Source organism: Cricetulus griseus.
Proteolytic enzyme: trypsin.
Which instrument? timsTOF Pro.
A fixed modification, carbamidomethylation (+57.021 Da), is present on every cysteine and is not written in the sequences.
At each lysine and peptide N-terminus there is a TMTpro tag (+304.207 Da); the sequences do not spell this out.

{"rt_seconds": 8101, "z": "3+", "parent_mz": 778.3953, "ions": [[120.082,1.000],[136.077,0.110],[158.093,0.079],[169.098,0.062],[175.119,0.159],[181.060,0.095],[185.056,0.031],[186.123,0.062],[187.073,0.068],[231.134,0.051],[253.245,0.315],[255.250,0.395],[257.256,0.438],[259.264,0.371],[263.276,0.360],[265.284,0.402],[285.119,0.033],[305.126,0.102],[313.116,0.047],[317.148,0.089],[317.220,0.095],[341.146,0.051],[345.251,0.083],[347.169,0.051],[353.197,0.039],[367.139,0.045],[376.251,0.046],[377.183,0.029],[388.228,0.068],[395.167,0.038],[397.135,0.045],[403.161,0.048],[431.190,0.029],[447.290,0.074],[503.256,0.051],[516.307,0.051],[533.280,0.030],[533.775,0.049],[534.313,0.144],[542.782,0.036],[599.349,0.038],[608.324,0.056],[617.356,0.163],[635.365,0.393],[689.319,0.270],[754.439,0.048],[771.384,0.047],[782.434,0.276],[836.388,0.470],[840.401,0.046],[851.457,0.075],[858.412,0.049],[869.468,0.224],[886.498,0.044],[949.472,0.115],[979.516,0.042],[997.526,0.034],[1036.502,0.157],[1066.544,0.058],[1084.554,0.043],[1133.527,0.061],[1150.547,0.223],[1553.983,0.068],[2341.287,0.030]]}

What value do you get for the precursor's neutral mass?
2332.164 Da [(m/z − 1.00728) × 3].

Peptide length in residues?
The peptide has 19 residues.

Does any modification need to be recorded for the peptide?
None.

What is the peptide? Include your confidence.
AASTFSQSVNSLFGEDNVR
Certainty: near certain, 99%

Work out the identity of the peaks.
imm(F) 120.082
y1-17 158.093
y1 175.119
internal-GE 187.073
b1 376.251
y3 388.228
b2 447.290
y4 503.256
b3-18 516.307
b4-18 617.356
b4 635.365
y6 689.319
a5 754.439
b5 782.434
y7 836.388
b6-18 851.457
b6 869.468
y8 949.472
b7-18 979.516
b7 997.526
y9 1036.502
b8-18 1066.544
b8 1084.554
y10-17 1133.527
y10 1150.547

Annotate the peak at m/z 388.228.
Ion y3 is the peak at m/z 388.228: the last 3 residues (NVR), charge 1+.

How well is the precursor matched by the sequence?
Compared with the calculated m/z (778.3946), the error amounts to +0.9 ppm.

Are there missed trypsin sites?
No site was missed.

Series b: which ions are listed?
b1, b2, b4, b5, b6, b7 and b8.